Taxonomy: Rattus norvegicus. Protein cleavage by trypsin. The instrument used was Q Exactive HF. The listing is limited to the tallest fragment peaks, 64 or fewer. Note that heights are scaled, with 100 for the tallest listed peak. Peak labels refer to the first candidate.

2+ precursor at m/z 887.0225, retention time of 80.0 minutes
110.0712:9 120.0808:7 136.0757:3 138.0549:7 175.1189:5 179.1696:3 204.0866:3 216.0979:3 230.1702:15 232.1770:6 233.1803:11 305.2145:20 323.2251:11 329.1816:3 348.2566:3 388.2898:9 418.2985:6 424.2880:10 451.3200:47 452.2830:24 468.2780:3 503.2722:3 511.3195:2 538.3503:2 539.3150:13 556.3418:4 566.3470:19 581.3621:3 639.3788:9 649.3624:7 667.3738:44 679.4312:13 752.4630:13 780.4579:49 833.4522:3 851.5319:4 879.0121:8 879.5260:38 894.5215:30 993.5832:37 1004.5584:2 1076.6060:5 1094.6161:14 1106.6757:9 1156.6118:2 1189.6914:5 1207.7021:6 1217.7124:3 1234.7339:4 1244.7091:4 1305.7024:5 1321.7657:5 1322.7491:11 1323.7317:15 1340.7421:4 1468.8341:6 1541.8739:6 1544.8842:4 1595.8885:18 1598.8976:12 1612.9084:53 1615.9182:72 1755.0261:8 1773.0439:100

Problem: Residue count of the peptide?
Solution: Peptide length = 10 residues.

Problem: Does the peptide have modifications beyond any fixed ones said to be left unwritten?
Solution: Yes. The peptide carries the following: a TMTpro tag on the N-terminus and a TMTpro tag on K10.

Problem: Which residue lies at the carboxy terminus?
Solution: Lysine, i.e. K.

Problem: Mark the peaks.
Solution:
  120.08 F immonium
  216.10 int(SQ)
  305.21 intact tag
  329.18 int(SQI)
  424.29 a1
  451.32 y1
  452.28 b1
  511.32 a2
  539.32 b2
  566.35 y2
  639.38 a3
  649.36 b3-H2O
  667.37 b3
  679.43 y3
  752.46 a4
  780.46 b4
  851.53 a5
  879.53 b5
  894.52 y5
  1076.61 b7-H2O
  1094.62 b7
  1106.68 y7
  1189.69 b8-H2O
  1207.70 b8
  1217.71 y8-NH3
  1234.73 y8
  1305.70 b9-NH3
  1321.77 y9
  1773.04 precursor

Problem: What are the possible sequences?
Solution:
#1 [TMTpro]-FSQIVNTLDK[TMTpro], probability 99%

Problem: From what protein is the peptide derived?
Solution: Ephrin type-B receptor 3 (Ephb3, A6JS76), residues 880 to 889.

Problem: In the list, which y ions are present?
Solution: y1, y2, y3, y5, y7, y8 and y9.

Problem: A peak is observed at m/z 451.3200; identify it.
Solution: m/z 451.3200 corresponds to y1, i.e. the last residue (K), charge 1+.

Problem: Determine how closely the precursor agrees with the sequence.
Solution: The error is -1.4 ppm, given a calculated m/z of 887.0237.